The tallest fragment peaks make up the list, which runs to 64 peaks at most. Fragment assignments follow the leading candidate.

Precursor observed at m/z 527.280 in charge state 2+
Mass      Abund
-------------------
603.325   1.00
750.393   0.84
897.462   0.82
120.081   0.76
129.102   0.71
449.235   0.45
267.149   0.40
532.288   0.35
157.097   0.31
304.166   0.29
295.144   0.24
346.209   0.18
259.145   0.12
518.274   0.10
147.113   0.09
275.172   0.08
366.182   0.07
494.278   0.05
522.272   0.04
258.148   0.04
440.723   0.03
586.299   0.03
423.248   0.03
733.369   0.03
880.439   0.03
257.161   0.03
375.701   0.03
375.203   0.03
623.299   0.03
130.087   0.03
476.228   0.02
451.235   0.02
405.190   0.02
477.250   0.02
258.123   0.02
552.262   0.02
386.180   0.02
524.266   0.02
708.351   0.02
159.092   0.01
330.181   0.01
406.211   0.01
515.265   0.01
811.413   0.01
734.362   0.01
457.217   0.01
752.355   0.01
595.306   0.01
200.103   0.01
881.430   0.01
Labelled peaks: 147.113 is y(1), 275.172 is y(2), 346.209 is y(3), 532.288 is y(4), 603.325 is y(5), 750.393 is y(6), 375.701 is y(6)^2+, 897.462 is y(7), 449.235 is y(7)^2+, 157.097 is b(2), 304.166 is b(3), 451.235 is b(4), 522.272 is b(5), 708.351 is b(6), 130.087 is y(1)-NH3, 257.161 is y(2)-H2O, 258.148 is y(2)-NH3, 515.265 is y(4)-NH3, 586.299 is y(5)-NH3, 733.369 is y(6)-NH3, 880.439 is y(7)-NH3, 440.723 is y(7)-NH3^2+, 129.102 is a(2), 494.278 is a(5), 518.274 is prec-H2O^2+, 200.103 is internal-AQ, 258.123 is internal-AW, 267.149 is internal-FF-CO, 295.144 is internal-FF, 366.182 is internal-FFA, 386.180 is internal-WAQ, 405.190 is internal-FAW, 457.217 is internal-AWAQ, 476.228 is internal-FAWA, 552.262 is internal-FFAW, 120.081 is immonium F, 159.092 is immonium W
Candidate peptides:
1. GVFFAWAQK: 99%
Modified residues: none
Formula: C53H72N12O11
Calculated mass: 1052.5444 Da
Bonds covered: 7 of 8
Measured neutral mass: 1052.545 Da
Residues the ladder does not order: G1-V2

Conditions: Experimental condition: run type: standard. Fragmentation technique: HCD. Sample: chemically synthesised peptides.